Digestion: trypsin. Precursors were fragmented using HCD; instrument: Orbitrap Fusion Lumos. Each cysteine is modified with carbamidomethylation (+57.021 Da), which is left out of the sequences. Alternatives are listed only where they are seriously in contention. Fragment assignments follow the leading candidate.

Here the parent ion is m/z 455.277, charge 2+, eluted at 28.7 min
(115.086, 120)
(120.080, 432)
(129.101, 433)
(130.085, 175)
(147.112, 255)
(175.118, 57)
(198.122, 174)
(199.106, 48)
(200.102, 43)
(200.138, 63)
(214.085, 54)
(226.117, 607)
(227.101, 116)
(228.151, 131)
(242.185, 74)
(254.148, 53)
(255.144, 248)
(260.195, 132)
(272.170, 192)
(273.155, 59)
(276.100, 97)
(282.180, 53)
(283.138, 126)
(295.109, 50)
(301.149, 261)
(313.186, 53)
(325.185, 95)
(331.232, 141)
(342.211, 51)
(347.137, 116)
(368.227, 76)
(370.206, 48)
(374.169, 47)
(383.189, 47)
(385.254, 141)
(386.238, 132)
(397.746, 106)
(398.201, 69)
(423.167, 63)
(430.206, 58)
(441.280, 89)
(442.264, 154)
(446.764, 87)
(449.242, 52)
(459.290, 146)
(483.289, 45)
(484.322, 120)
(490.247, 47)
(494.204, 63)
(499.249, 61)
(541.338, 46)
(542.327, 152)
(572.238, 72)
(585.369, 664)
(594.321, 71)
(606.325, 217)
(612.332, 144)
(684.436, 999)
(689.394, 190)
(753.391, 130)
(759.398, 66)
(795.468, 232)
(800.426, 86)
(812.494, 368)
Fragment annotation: y1 = 175.118; a2 = 198.122; b2 = 226.117; y2-NH3 = 255.144; y2 = 272.170; b3 = 325.185; y3-NH3 = 368.227; y3 = 385.254; y7-H2O++ = 397.746; prec-NH3++ = 446.764; y4 = 484.322; y5 = 585.369; y6 = 684.436; y7-NH3 = 795.468; y7 = 812.494
Peptide: PQVTVIPR [very strong]
PTMs: none | Monoisotopic mass: 908.5444 Da | Backbone bonds with an ion: 7 of 7 | Order not fixed by the main ion series: none